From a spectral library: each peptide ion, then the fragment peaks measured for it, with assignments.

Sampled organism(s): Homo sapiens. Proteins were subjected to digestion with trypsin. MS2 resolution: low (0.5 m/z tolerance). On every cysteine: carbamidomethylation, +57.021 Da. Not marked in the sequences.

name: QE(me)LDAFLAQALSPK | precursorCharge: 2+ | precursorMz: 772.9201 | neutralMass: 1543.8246
244.2 | 4
331.2 | 30 y3
332.3 | 2
385.1 | 3 b3
413.4 | 2
441.6 | 2
444.3 | 2 y4
482.3 | 8 b4-H2O
483.3 | 4
499.5 | 3
500.4 | 4
515.1 | 6 y5
554.2 | 5 b5-NH3
575.2 | 2
589.3 | 2
596.5 | 7
643.4 | 10 y6
646.9 | 3
648.1 | 3
651.7 | 3
658.4 | 3
696.6 | 7
700.3 | 4 b6-H2O
701.1 | 5 b6-NH3
708.7 | 5
714.4 | 14 y7
751.1 | 11
754.5 | 17
755.4 | 16
763.9 | 100 prec-H2O 2+
764.6 | 6
814.2 | 6 b7-NH3
815.3 | 3 b7-NH3 M+1
822.2 | 4
827.5 | 12 y8
831.6 | 3
884.9 | 8
885.6 | 4
908.9 | 3
927.4 | 5
934.9 | 5
974.4 | 13 y9
1013.4 | 3 b9-NH3
1030.1 | 4
1045.5 | 6 y10
1057.3 | 4
1058.4 | 2
1076.9 | 2
1084.2 | 18 b10-NH3
1086.4 | 3
1160.3 | 8
1162.3 | 2
1196.3 | 8
1197.2 | 10
1213.8 | 10
1214.5 | 36 b11
1215.4 | 2 b11 M+1
1273.6 | 5
1283.4 | 3 b12-H2O
1301.3 | 13 b12
1303.3 | 4
1373.6 | 3
1379.2 | 3
1526.7 | 2
Assignment confidence: fairly high

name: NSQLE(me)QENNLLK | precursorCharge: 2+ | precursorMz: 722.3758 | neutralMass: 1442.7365
261.1 | 5
299.3 | 6
312.2 | 9 b3-H2O
330.3 | 20 b3
339.2 | 10
352.4 | 5
373.5 | 5 y3
380.4 | 5
386.1 | 6
400.3 | 5
425.2 | 6 b4-H2O
430.4 | 5
443.3 | 18 b4
472.6 | 5
487.5 | 12 y4
488.5 | 8
494.6 | 7
555.5 | 12
557.3 | 11
558.0 | 9 y9 2+
559.7 | 8
569.4 | 13 b5-NH3
586.5 | 22 b5
601.5 | 16 y5
603.6 | 21
613.2 | 35
622.1 | 48 y10 2+
680.7 | 31
695.6 | 86
696.4 | 33
700.6 | 29
704.7 | 87
705.6 | 57
713.3 | 62 prec-H2O 2+
714.1 | 31
771.6 | 5
808.6 | 7
826.5 | 11 b7-NH3
838.5 | 9
841.5 | 15 y7-NH3
843.5 | 10 b7
858.6 | 54 y7
859.5 | 18 y7 M+1
869.6 | 8
895.5 | 7
916.4 | 5
940.6 | 16 b8-NH3
984.9 | 7
985.8 | 7
1001.6 | 100 y8
1002.7 | 26 y8 M+1
1037.9 | 7
1071.6 | 10 b9
1114.7 | 50 y9
1115.7 | 22 y9 M+1
1118.0 | 4
1150.9 | 5
1168.0 | 11
1184.6 | 8 b10
1185.7 | 5 b10 M+1
1263.7 | 10
1280.6 | 14
1297.8 | 23 b11
1298.5 | 19
Assignment confidence: fairly high

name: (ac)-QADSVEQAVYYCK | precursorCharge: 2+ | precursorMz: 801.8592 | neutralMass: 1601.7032
307.1 | 8 y2
324.0 | 5
340.1 | 4 b3-NH3
357.1 | 5 b3
409.1 | 5
426.0 | 16 b4-H2O
444.2 | 5 b4
470.1 | 31 y3
471.2 | 4 y3 M+1
490.3 | 4
507.3 | 4
508.2 | 6
525.2 | 12 b5-H2O
526.2 | 5
543.3 | 5 b5
580.9 | 5
627.9 | 5
628.8 | 4
633.3 | 98 y4
634.3 | 24 y4 M+1
637.3 | 3
652.3 | 4
672.3 | 9 b6
691.0 | 4
695.4 | 4
708.2 | 5
716.8 | 6 y12 2+
717.5 | 6
732.3 | 25 y5
733.4 | 8 y5 M+1
769.6 | 6
775.5 | 11
784.0 | 100
785.2 | 8
790.4 | 12
836.4 | 6
853.5 | 4 b8-H2O
854.4 | 17 b8-NH3
855.4 | 6 b8-NH3 M+1
871.4 | 24 b8
872.4 | 8 b8 M+1
931.5 | 25 y7
932.5 | 6 y7 M+1
935.5 | 4
952.5 | 11 b9-H2O
953.5 | 12 b9-NH3
970.4 | 43 b9
971.4 | 15 b9 M+1
1060.4 | 61 y8
1061.5 | 27 y8 M+1
1074.6 | 3
1116.6 | 5
1133.5 | 16 b10
1134.5 | 7 b10 M+1
1159.5 | 9 y9
1160.6 | 8 y9 M+1
1246.5 | 15 y10
1247.8 | 5
1296.8 | 6
1297.6 | 4
1361.6 | 8 y11
1362.6 | 4 y11 M+1
1456.5 | 4 b12
1544.7 | 4
Assignment confidence: fairly high